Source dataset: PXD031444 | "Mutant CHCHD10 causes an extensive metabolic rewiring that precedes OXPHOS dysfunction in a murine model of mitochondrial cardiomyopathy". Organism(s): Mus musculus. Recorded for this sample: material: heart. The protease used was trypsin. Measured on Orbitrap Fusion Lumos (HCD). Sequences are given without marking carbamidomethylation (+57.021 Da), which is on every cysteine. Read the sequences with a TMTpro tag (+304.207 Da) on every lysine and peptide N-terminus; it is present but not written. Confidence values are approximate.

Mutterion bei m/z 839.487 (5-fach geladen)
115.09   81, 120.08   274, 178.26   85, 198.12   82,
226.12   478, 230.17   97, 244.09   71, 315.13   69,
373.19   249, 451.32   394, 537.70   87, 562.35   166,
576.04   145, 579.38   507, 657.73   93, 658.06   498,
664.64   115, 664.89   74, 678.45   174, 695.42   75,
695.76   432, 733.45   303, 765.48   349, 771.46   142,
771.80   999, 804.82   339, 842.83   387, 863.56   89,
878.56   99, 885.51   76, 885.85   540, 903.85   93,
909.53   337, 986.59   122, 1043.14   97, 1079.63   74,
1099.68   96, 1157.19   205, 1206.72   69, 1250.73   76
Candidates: no peptide assigned
Neutral mass: 4192.399 Da